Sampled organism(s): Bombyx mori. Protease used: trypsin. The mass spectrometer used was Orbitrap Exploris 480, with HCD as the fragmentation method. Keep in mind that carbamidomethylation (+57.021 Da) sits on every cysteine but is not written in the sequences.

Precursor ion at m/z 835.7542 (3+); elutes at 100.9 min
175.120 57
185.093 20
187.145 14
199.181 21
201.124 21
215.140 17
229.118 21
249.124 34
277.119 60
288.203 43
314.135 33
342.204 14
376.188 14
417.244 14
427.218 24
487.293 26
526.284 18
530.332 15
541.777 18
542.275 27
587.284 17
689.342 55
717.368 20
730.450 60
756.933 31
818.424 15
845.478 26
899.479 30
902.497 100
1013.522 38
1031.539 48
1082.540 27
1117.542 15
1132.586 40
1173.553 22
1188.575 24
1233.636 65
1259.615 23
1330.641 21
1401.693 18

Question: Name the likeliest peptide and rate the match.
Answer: AVYAHFPINCVTTEGN(deam)SIIEIR (prob. 99%)

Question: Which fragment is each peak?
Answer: 175.120 -> y1 | 201.124 -> int VT | 288.203 -> y2 | 417.244 -> y3 | 530.332 -> y4 | 542.275 -> b5 | 587.284 -> b10²⁺ | 689.342 -> b6 | 730.450 -> y6 | 845.478 -> y7 | 899.479 -> b8 | 902.497 -> y8 | 1013.522 -> b9 | 1031.539 -> y9 | 1132.586 -> y10 | 1173.553 -> b10 | 1233.636 -> y11